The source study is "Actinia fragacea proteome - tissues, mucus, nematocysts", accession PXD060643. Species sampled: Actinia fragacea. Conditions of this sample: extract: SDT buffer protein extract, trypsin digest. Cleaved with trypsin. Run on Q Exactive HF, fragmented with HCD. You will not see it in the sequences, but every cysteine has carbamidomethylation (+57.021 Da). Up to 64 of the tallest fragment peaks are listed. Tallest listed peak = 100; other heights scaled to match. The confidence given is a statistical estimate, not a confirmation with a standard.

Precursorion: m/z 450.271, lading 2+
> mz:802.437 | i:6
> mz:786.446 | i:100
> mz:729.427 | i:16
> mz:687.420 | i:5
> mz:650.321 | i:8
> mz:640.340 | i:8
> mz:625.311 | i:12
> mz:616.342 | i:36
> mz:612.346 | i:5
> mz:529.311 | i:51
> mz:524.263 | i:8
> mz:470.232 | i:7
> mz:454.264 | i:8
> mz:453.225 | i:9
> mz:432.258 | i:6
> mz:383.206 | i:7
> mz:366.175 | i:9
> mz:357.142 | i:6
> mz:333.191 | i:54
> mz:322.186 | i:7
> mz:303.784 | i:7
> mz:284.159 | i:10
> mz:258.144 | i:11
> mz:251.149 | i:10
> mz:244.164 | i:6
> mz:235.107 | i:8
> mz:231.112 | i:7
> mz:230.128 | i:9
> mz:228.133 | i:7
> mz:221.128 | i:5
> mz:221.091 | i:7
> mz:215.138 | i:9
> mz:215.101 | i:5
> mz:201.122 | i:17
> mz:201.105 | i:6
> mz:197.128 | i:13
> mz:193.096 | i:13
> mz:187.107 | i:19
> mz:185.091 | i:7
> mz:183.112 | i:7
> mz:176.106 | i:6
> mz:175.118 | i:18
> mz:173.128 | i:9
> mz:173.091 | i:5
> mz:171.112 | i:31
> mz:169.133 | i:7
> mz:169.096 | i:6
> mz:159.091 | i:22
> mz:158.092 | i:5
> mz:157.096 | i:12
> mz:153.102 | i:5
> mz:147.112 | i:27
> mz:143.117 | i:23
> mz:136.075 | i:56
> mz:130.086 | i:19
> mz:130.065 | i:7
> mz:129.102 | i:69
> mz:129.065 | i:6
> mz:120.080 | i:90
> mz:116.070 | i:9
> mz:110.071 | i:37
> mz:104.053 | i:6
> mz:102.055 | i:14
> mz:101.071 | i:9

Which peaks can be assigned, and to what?
ion	m/z
y1	147.112
y2	333.191
y3	432.258
y4	529.311
y5	616.342
y6	729.427
y7	786.446
b2	171.112
y1-H2O	129.102
y1-NH3	130.086
b2-H2O	153.102
a2	143.117
int(GLS)	258.144
int(SPV)	284.159
int(PVW)	383.206
imm(W)	159.091

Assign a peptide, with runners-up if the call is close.
1. IGLSPVWK - 99%

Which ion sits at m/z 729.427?
m/z 729.427 corresponds to y6, i.e. the last 6 residues (LSPVWK), charge 1+.

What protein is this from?
V-type proton ATPase subunit C (LOC116298391, A0A6P8I469, Actinia tenebrosa), residues 27 to 34.